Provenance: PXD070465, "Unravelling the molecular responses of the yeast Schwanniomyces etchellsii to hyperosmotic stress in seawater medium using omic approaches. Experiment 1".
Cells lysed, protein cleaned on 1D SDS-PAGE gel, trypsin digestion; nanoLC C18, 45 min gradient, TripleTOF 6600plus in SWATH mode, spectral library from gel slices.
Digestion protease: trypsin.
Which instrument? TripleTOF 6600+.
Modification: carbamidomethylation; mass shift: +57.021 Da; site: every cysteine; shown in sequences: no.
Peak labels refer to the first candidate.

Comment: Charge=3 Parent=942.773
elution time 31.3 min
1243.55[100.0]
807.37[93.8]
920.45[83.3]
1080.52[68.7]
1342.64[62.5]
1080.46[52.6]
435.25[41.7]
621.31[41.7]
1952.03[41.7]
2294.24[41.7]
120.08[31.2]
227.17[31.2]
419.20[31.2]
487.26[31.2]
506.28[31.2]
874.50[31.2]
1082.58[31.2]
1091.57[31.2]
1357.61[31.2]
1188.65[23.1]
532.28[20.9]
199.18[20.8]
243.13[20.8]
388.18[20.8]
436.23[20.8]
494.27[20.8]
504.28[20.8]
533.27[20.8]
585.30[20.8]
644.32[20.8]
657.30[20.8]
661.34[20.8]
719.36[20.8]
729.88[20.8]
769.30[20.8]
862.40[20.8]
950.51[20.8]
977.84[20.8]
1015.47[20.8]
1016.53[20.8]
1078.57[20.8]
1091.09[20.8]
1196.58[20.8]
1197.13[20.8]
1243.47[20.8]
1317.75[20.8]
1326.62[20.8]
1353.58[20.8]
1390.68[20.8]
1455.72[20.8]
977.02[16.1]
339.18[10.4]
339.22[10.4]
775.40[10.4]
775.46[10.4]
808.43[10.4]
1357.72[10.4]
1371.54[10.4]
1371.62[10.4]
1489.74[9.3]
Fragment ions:
  199.18 a2
  227.17 b2
  506.28 y4
  621.31 y5
  719.36 b12-H2O++
  807.37 y7
  862.40 y14-H2O++
  920.45 y8
  1080.46 y9
  1196.58 b10-NH3
  1243.55 y10
  1326.62 b22++
  1342.64 b11
  1353.58 y11-H2O
  1371.62 y11
  1455.72 b12
Hits:
1) LLENGDKWEQELQYCIDADAPYR, probability 90%
Formula: C124H184N32O42S
Share of listed intensity explained: 39%
Bond coverage: 10 of 22
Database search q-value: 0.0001
Precursor neutral mass: 2825.297 Da